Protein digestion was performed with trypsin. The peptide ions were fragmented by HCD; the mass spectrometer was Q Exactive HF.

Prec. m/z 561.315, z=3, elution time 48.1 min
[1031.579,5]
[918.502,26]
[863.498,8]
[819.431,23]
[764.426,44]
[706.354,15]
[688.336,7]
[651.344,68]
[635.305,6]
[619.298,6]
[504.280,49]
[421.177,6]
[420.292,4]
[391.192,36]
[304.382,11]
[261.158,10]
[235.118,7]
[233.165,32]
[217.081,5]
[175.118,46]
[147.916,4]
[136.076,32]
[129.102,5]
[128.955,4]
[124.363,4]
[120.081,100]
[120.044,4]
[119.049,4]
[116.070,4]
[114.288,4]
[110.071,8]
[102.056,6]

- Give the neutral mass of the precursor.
  M = (m/z − 1.00728) × 3 = 1680.923 Da.

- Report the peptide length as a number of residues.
  15 amino acid residues.

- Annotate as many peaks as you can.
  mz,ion
120.081,imm F
651.344,y5+
504.280,y4+
175.118,y1+
764.426,y6+
391.192,y3+
233.165,int. LF-CO
918.502,b9+
819.431,b8+
706.354,b7+
261.158,int. LF
110.071,imm H
863.498,y7+
688.336,b7-H2O+
235.118,int. PH
102.056,imm E
217.081,int. DT
1031.579,b10+

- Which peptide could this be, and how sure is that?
  IAPHADTLVLFLSER
P(correct): 99%

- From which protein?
  Prolyl 4-hydroxylase alpha subunit Fe(2+) 2OG dioxygenase domain-containing protein (PCOR1329_LOCUS61337, A0ABN9VUU2, Prorocentrum cordatum), residues 248 to 262.

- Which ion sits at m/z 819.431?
  The m/z 819.431 peak is b8+, meaning the first 8 residues (IAPHADTL), charge 1+.